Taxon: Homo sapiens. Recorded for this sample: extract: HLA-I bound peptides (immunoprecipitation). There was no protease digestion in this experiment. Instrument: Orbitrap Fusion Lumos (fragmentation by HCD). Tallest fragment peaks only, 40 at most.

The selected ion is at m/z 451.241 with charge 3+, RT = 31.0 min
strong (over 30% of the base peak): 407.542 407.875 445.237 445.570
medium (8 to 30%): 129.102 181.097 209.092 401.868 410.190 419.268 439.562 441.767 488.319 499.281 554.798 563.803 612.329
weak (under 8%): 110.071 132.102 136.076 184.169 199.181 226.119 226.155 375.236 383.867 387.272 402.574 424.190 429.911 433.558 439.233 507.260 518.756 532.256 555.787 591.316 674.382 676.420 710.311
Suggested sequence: QPEDRTHTVRL
Probability correct: 99%
Mods: none
Ions assigned: H immonium at 110.071, y1 at 132.102, b2-NH3 at 209.092, b2 at 226.119, y3 at 387.272, b7-NH3^2 at 424.190, internal-THTV at 439.233, y7^2 at 441.767, p-H2O^3 at 445.237, p-NH3^3 at 445.570, y4 at 488.319, y8^2 at 499.281, y9-H2O^2 at 554.798, y9^2 at 563.803, y10^2 at 612.329, b6-NH3 at 710.311